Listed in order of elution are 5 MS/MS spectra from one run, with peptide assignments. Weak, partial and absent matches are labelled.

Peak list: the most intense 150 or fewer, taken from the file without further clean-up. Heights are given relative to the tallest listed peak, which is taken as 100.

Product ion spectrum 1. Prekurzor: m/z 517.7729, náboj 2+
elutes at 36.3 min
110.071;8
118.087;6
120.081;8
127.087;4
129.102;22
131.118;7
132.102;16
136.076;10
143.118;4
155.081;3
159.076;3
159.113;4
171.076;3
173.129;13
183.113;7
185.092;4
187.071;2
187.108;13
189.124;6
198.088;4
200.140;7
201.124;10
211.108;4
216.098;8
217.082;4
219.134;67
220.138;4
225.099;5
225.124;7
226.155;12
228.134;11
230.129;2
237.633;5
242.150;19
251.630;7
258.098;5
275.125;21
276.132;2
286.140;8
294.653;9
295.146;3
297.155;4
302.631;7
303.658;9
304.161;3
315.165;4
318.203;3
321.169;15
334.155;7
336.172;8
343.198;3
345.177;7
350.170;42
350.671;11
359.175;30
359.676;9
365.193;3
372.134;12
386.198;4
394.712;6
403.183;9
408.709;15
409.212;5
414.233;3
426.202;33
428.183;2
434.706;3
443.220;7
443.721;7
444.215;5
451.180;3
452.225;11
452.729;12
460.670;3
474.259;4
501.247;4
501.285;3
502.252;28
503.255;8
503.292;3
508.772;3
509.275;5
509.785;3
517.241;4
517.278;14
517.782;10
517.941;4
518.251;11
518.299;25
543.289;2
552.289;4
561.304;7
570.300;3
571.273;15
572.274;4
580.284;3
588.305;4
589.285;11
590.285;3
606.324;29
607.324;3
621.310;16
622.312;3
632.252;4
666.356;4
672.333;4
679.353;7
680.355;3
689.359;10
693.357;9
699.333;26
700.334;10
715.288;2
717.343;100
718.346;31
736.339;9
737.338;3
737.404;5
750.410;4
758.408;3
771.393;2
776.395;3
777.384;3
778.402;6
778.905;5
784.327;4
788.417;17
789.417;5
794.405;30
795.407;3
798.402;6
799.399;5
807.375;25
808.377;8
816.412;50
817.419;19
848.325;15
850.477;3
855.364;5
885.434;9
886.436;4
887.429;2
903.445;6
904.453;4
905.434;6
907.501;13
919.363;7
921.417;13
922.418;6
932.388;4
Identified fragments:
* 132.102 = y(1) +L
* 219.134 = y(2) +S
* 318.203 = y(3) +V
* 275.125 = b(2) +HH
* 403.183 = b(4) +GA
* 502.252 = b(5) +V
* 251.630 = b(5)^2+
* 589.285 = b(6) +S
* 295.146 = b(6)^2+
* 717.343 = b(7) +Q
* 359.175 = b(7)^2+
* 816.412 = b(8) +V
* 408.709 = b(8)^2+
* 903.445 = b(9) +S
* 452.225 = b(9)^2+
* 201.124 = y(2)-H2O
* 571.273 = b(6)-H2O
* 286.140 = b(6)-H2O^2+
* 699.333 = b(7)-H2O
* 350.170 = b(7)-H2O^2+
* 798.402 = b(8)-H2O
* 885.434 = b(9)-H2O
* 443.220 = b(9)-H2O^2+
* 474.259 = a(5)
* 788.417 = a(8)
* 508.772 = precursor-H2O^2+
* 159.113 = internal VS-CO
* 187.108 = internal VS
* 198.088 = internal SQ-H2O
* 200.140 = internal QV-CO
* 216.098 = internal SQ
* 228.134 = internal QV
* 297.155 = internal VSQ-H2O
* 315.165 = internal VSQ
* 365.193 = internal HGAV
* 414.233 = internal VSQV
* 110.071 = imm. H
* 220.138 = y(2) M+1
* 350.671 = b(7)-H2O^2+ M+1
* 359.676 = b(7)^2+ M+1
* 409.212 = b(8)^2+ M+1
* 443.721 = b(9)-H2O^2+ M+1
* 452.729 = b(9)^2+ M+1
* 503.255 = b(5) M+1
* 572.274 = b(6)-H2O M+1
* 590.285 = b(6) M+1
* 700.334 = b(7)-H2O M+1
* 718.346 = b(7) M+1
* 789.417 = a(8) M+1
* 799.399 = b(8)-H2O M+1
* 817.419 = b(8) M+1
* 886.436 = b(9)-H2O M+1
* 904.453 = b(9) M+1
Best match: HHGAVSQVSL
Reliability: 0.90
Other contenders: HHLNSQVSL [0.05]
Molecular formula: C44H71N15O14
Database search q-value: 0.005
Protein match: Leucine-rich repeat-containing protein 41 (LRRC41, Q15345)
Residues whose order the peaks leave open: G3-A4
Probably co-isolated: SHM[+15.9949]PYTDAV [z=2] - y(1) 118.087, y(2) 189.124, b(2) 225.099, b(3) 372.134, b(5) 632.252, b(7) 848.325, b(8) 919.363

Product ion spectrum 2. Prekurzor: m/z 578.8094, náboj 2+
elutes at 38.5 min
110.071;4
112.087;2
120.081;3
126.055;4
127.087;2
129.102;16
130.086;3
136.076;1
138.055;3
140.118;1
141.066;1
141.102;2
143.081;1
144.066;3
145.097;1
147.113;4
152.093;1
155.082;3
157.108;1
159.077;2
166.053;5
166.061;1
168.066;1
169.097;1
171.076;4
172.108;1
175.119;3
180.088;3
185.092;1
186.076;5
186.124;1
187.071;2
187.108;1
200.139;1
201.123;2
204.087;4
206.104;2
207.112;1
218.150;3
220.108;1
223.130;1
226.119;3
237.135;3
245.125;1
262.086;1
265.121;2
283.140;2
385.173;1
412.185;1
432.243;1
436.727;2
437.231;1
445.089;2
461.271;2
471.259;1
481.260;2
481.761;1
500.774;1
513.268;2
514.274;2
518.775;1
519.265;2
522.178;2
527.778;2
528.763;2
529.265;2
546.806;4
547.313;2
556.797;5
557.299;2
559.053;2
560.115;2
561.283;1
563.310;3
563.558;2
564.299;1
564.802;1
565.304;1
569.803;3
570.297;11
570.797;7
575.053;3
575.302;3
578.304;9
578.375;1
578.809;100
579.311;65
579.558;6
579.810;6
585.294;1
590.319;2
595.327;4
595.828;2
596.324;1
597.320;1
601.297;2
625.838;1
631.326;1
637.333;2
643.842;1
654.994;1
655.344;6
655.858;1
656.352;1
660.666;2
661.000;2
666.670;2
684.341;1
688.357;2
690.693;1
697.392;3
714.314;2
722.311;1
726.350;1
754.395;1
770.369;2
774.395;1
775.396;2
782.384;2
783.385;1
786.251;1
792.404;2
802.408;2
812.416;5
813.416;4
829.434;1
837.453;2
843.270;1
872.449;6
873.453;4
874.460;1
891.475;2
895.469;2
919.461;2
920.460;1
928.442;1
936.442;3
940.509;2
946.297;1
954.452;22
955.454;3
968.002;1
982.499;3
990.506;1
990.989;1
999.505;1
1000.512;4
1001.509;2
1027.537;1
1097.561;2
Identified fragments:
* 175.119 = y(1) +R
* 837.453 = y(7)
* 1000.512 = y(8) +Y
* 782.384 = b(6)
* 895.469 = b(7) +I
* 982.499 = b(8) +S
* 157.108 = y(1)-H2O
* 245.125 = y(2)-NH3
* 569.803 = precursor-H2O^2+
* 570.297 = precursor-NH3^2+
* 578.809 = precursor^2+
* 112.087 = imm. R-NH3
* 136.076 = imm. Y
* 570.797 = precursor-NH3^2+ M+1
* 579.311 = precursor^2+ M+1
* 579.810 = precursor^2+ M+2
* 783.385 = b(6) M+1
* 1001.509 = y(8) M+1
Best match: RYYTPTISR
Reliability: 0.75

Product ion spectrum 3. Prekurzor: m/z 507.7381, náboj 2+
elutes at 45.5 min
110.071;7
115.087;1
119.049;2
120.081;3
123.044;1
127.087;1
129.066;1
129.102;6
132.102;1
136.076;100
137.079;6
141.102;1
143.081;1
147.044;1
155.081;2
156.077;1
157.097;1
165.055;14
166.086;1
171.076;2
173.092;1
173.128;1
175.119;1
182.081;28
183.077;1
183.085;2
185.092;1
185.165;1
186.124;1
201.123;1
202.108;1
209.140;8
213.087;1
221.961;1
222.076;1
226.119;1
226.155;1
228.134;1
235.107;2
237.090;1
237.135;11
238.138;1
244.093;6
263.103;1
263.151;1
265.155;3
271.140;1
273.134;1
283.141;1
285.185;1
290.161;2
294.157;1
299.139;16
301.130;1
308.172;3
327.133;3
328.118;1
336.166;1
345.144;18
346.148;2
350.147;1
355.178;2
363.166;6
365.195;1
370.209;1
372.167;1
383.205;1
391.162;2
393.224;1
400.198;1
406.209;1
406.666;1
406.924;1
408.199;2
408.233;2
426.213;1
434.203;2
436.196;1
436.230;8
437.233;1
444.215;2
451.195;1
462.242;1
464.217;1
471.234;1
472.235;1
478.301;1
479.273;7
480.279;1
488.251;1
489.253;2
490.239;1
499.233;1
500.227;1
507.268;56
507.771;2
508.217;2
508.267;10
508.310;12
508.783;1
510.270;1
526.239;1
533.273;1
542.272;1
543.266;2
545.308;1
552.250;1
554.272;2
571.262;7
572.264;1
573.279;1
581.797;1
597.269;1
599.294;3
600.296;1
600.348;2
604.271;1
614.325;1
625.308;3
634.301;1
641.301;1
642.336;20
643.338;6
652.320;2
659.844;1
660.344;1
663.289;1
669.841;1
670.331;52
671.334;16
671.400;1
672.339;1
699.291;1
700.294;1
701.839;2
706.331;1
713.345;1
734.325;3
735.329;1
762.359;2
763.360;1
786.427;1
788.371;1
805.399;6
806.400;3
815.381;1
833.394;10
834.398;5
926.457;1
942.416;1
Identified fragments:
* 182.081 = y(1) +Y
* 345.144 = y(2) +Y
* 237.135 = b(2) +HV
* 308.172 = b(3) +A
* 365.195 = b(4) +G
* 436.230 = b(5) +A
* 670.331 = b(7) +AY
* 833.394 = b(8) +Y
* 327.133 = y(2)-H2O
* 290.161 = b(3)-H2O
* 489.253 = b(6)-H2O
* 652.320 = b(7)-H2O
* 815.381 = b(8)-H2O
* 408.199 = b(8)-H2O^2+
* 209.140 = a(2)
* 408.233 = a(5)
* 642.336 = a(7)
* 805.399 = a(8)
* 115.087 = internal AA-CO
* 129.066 = internal AG
* 143.081 = internal AA
* 228.134 = internal VAG
* 235.107 = internal AY
* 271.140 = internal AGAA
* 363.166 = internal GAAY
* 110.071 = imm. H
* 136.076 = imm. Y
* 137.079 = imm. Y M+1
* 183.085 = y(1) M+1
* 238.138 = b(2) M+1
* 346.148 = y(2) M+1
* 437.233 = b(5) M+1
* 643.338 = a(7) M+1
* 671.334 = b(7) M+1
* 672.339 = b(7) M+2
* 806.400 = a(8) M+1
* 834.398 = b(8) M+1
Best match: HVAGAAYYY
Reliability: 0.95
Molecular formula: C49H63N11O13
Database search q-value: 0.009
Protein match: Cyanocobalamin reductase / alkylcobalamin dealkylase (MMACHC, Q9Y4U1)
Residues whose order the peaks leave open: H1-V2, A6-Y7

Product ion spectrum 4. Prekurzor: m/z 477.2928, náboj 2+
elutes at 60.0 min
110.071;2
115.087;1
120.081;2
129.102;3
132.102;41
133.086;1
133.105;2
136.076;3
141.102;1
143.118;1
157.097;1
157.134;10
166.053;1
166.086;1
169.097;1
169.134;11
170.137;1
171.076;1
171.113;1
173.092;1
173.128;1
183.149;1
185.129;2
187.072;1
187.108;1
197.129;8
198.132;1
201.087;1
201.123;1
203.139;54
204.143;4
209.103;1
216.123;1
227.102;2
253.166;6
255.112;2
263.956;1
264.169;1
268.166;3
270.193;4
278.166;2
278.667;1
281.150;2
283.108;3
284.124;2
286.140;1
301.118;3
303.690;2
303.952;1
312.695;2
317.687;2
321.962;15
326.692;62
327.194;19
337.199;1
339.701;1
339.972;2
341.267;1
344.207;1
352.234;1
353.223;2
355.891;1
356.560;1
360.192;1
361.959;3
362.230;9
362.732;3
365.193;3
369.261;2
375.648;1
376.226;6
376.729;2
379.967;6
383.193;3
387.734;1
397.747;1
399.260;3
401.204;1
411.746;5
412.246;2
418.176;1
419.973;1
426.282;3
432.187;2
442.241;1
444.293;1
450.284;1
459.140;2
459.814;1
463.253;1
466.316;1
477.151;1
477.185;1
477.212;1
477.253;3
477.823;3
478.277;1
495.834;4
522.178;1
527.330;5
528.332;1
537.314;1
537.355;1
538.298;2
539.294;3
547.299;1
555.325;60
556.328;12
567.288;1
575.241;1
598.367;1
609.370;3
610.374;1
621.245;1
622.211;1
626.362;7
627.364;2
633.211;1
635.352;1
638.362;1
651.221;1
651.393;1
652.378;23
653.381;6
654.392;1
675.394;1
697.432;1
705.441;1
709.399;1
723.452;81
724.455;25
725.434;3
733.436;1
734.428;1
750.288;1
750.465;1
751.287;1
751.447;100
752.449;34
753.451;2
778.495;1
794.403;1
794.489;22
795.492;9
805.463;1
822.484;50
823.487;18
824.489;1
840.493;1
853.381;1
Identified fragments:
* 132.102 = y(1) +L
* 203.139 = y(2) +A
* 399.260 = y(4) +PV
* 840.493 = y(8)
* 270.193 = b(2) +LR
* 369.261 = b(3) +V
* 426.282 = b(4) +G
* 555.325 = b(5) +E
* 278.166 = b(5)^2+
* 652.378 = b(6) +P
* 326.692 = b(6)^2+
* 751.447 = b(7) +V
* 376.226 = b(7)^2+
* 822.484 = b(8) +A
* 411.746 = b(8)^2+
* 185.129 = y(2)-H2O
* 253.166 = b(2)-NH3
* 352.234 = b(3)-NH3
* 537.314 = b(5)-H2O
* 538.298 = b(5)-NH3
* 635.352 = b(6)-NH3
* 317.687 = b(6)-H2O^2+
* 733.436 = b(7)-H2O
* 805.463 = b(8)-NH3
* 341.267 = a(3)
* 527.330 = a(5)
* 723.452 = a(7)
* 794.489 = a(8)
* 129.102 = internal VG-CO
* 143.118 = internal VA-CO
* 157.097 = internal VG
* 169.134 = internal PV-CO
* 171.113 = internal VA
* 187.072 = internal GE
* 197.129 = internal PV
* 227.102 = internal EP
* 268.166 = internal PVA
* 284.124 = internal GEP
* 286.140 = internal VGE
* 383.193 = internal VGEP
* 442.241 = internal RVGE
* 133.105 = y(1) M+1
* 170.137 = internal PV-CO M+1
* 198.132 = internal PV M+1
* 204.143 = y(2) M+1
* 278.667 = b(5)^2+ M+1
* 327.194 = b(6)^2+ M+1
* 376.729 = b(7)^2+ M+1
* 412.246 = b(8)^2+ M+1
* 528.332 = a(5) M+1
* 556.328 = b(5) M+1
* 653.381 = b(6) M+1
* 724.455 = a(7) M+1
* 752.449 = b(7) M+1
* 753.451 = b(7) M+2
* 795.492 = a(8) M+1
* 823.487 = b(8) M+1
* 824.489 = b(8) M+2
Best match: LRVGEPVAL
Reliability: 0.95
Molecular formula: C43H76N12O12
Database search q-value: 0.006
Protein match: Splicing factor 3B subunit 2 (SF3B2, Q13435)
Residues whose order the peaks leave open: none

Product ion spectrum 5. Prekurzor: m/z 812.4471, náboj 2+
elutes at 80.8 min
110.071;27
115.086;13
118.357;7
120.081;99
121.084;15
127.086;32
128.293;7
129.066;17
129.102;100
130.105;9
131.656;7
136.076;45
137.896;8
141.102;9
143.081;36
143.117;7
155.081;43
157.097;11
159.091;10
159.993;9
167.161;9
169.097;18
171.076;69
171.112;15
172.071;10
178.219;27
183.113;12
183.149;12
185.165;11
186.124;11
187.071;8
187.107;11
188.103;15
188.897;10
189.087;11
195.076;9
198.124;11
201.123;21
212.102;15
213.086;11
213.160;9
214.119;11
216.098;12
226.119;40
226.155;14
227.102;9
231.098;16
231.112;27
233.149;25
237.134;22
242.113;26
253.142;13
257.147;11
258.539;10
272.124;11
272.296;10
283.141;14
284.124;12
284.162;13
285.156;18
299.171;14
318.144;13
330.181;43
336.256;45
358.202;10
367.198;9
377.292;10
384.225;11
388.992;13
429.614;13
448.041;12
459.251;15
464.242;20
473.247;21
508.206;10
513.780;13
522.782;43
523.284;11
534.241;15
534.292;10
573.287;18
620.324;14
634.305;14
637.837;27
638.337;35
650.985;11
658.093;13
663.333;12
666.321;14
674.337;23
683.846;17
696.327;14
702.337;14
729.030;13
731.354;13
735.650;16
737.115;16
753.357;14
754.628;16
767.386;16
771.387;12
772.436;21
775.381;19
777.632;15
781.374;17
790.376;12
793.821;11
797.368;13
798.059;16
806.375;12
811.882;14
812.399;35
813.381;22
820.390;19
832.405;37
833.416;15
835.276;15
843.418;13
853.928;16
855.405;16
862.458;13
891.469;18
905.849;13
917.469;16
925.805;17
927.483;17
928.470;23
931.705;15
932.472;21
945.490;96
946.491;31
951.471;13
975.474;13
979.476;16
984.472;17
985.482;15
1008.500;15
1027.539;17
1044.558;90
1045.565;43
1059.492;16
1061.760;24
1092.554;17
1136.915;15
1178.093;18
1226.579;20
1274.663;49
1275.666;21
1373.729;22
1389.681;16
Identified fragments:
* 233.149 = y(2) +IT
* 231.098 = b(2) +TE
* 573.287 = b(5) +DKV
* 674.337 = b(6) +T
* 731.354 = b(7) +G
* 832.405 = b(8) +T
* 945.490 = b(9) +L
* 473.247 = b(9)^2+
* 1044.558 = b(10) +V
* 522.782 = b(10)^2+
* 213.086 = b(2)-H2O
* 927.483 = b(9)-H2O
* 928.470 = b(9)-NH3
* 464.242 = b(9)-H2O^2+
* 1027.539 = b(10)-NH3
* 513.780 = b(10)-H2O^2+
* 1274.663 = b(12)-H2O
* 637.837 = b(12)-H2O^2+
* 1373.729 = b(13)-H2O
* 120.081 = imm. F
* 121.084 = imm. F M+1
* 523.284 = b(10)^2+ M+1
* 638.337 = b(12)-H2O^2+ M+1
* 946.491 = b(9) M+1
* 1045.565 = b(10) M+1
* 1275.666 = b(12)-H2O M+1
Best match: TEDKVTGTLVFTVIT
Reliability: 0.98
Molecular formula: C73H122N16O25
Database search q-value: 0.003
Protein match: Solute carrier family 2, facilitated glucose transporter member 2 (SLC2A2, P11168)
Residues whose order the peaks leave open: T1-E2, D3-V5, F11-V13, I14-T15

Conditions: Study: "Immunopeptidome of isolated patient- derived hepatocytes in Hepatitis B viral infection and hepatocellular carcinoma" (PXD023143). The sample was taken from Homo sapiens. Undigested sample; no protease applied. Precursors were fragmented using HCD; instrument: Orbitrap Fusion Lumos.